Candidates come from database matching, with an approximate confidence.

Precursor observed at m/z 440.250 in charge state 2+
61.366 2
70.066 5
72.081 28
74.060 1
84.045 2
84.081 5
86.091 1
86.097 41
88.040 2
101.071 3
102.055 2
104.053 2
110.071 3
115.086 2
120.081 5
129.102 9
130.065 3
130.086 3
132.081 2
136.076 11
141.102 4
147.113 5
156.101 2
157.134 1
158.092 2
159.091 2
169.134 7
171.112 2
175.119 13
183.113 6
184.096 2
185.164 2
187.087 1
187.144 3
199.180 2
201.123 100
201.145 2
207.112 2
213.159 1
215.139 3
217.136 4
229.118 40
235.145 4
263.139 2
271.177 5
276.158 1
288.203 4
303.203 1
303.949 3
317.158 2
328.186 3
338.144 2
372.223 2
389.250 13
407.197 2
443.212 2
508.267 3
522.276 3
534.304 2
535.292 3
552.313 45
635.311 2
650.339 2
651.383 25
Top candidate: DLVYTLR
How sure: firm
PTMs: none; Molecular formula: C40H66N10O12; Theoretical neutral mass: 878.4862 Da; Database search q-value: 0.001; Source protein: Titin (Ttn, A2ASS6); Measured neutral mass: 878.485 Da; Residues the ladder does not order: D1-L2
What each peak is: 72.081 (imm. V), 74.060 (imm. T), 86.097 (imm. L/I), 88.040 (a(1)), 136.076 (imm. Y), 158.092 (y(1)-NH3), 175.119 (y(1)), 185.164 (internal LV-CO), 187.144 (internal TL-CO), 201.123 (a(2)), 213.159 (internal LV), 215.139 (internal TL), 229.118 (b(2)), 235.145 (internal VY-CO), 263.139 (internal VY), 271.177 (y(2)-NH3), 288.203 (y(2)), 328.186 (b(3)), 372.223 (y(3)-NH3), 389.250 (y(3)), 534.304 (y(4)-H2O), 535.292 (y(4)-NH3), 552.313 (y(4)), 651.383 (y(5))

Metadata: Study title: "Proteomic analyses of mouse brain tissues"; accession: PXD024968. Sample: Mus musculus. The enzyme used for digestion was trypsin. Instrument: Q Exactive HF (fragmentation by HCD).